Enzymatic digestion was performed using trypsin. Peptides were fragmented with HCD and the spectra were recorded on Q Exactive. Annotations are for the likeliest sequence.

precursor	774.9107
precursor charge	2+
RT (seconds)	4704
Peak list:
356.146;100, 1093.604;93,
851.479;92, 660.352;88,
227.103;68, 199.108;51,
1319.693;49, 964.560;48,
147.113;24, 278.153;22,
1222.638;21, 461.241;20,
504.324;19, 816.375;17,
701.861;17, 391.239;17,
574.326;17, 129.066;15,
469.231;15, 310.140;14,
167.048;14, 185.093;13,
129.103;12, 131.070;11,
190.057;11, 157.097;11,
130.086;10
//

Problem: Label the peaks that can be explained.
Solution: {"y1": 147.113, "y2": 278.153, "y3": 391.239, "y4": 504.324, "y7": 851.479, "y8": 964.560, "y9": 1093.604, "y10": 1222.638, "y11": 1319.693, "y11++": 660.352, "b2": 129.066, "y1-H2O": 129.103, "y1-NH3": 130.086, "y12-H2O++": 701.861, "internal TP": 199.108, "internal PE": 227.103, "internal PEE": 356.146, "internal EIFA": 461.241, "internal PEEI": 469.231}

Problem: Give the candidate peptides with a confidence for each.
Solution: GATPEEIFAELLMK
How sure: firm, 99%
Lower-ranked matches: -

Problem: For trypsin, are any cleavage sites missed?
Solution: No site was missed.

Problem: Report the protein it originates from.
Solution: Pyruvate dehydrogenase E1 component subunit alpha, mitochondrial (pdhA, Q54C70), residues 119 to 132.

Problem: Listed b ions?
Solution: b2.

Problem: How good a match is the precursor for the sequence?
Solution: We calculate m/z 774.9025, so the error is +10.5 ppm.